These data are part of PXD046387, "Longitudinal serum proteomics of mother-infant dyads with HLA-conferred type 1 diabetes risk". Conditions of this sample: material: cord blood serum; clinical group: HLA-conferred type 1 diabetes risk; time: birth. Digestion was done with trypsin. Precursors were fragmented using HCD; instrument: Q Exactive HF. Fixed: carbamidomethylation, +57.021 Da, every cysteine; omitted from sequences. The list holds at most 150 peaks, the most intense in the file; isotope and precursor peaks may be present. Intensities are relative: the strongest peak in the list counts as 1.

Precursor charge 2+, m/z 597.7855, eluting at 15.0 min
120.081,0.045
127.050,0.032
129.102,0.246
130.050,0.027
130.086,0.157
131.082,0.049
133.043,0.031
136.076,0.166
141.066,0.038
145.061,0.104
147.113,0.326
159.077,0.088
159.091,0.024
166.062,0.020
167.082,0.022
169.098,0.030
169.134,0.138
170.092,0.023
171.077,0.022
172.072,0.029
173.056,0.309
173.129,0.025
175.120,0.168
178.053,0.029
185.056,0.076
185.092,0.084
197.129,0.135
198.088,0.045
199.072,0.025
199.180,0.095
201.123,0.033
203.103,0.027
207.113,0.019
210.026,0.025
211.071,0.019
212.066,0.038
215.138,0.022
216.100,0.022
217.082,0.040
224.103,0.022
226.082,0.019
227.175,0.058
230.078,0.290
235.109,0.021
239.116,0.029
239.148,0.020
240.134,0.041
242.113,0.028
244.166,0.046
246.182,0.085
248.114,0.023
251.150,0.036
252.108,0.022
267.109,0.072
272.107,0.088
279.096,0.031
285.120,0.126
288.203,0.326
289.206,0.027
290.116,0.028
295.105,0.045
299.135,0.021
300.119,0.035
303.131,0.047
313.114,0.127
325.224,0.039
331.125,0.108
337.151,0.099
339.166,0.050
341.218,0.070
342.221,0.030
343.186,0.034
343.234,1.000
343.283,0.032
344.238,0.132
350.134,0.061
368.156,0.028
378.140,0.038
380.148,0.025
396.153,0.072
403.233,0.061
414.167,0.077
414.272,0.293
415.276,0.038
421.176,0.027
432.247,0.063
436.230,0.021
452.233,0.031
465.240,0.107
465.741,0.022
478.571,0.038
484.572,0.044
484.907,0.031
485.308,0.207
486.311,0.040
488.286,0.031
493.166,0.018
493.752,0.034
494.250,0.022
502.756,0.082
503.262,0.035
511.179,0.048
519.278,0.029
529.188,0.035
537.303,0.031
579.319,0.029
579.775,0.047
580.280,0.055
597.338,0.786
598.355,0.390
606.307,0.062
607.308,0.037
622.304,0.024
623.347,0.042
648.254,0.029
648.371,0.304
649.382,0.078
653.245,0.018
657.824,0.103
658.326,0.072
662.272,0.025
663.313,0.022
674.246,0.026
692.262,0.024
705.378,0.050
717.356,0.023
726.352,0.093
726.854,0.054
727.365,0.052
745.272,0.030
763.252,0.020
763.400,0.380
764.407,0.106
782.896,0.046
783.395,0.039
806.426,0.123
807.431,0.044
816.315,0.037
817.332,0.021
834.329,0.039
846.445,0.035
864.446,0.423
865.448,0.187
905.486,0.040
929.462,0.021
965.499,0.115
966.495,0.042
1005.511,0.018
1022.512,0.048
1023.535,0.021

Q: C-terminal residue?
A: It is lysine (K).

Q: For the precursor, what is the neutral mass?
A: Result 1193.556 Da; calc: (m/z − 1.00728) × 2.

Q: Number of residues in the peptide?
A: 12 residues in total.

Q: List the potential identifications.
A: DGGTTDYAAPVK (almost certain, 99%)

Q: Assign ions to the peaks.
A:
* 129.102 = y1-H2O
* 130.086 = y1-NH3
* 131.082 = int(GT-CO)
* 136.076 = Imm-Y
* 141.066 = int(GT-H2O)
* 145.061 = a2
* 147.113 = y1
* 159.077 = int(GT)
* 169.098 = int(AP)
* 169.134 = int(PV-CO)
* 173.056 = b2
* 185.092 = int(TT-H2O)
* 197.129 = int(PV)
* 198.088 = int(GGT-H2O)
* 199.072 = int(TD-H2O)
* 203.103 = int(TT)
* 207.113 = int(YA-CO)
* 212.066 = b3-H2O
* 216.100 = int(GGT)
* 217.082 = int(TD)
* 230.078 = b3
* 235.109 = int(YA)
* 240.134 = int(AAP)
* 246.182 = y2
* 279.096 = int(DY)
* 303.131 = a4
* 313.114 = b4-H2O
* 325.224 = y3-H2O
* 331.125 = b4
* 343.234 = y3
* 344.238 = y3 isotope
* 350.134 = int(DYA)
* 380.148 = int(TDY)
* 414.167 = b5-H2O
* 414.272 = y4
* 415.276 = y4 isotope
* 485.308 = y5
* 486.311 = y5 isotope
* 502.756 = y10-H2O^2
* 503.262 = y10-H2O^2 isotope
* 529.188 = b6-H2O
* 648.371 = y6
* 763.400 = y7
* 764.407 = y7 isotope
* 834.329 = b9-H2O
* 864.446 = y8
* 865.448 = y8 isotope
* 965.499 = y9
* 966.495 = y9 isotope
* 1022.512 = y10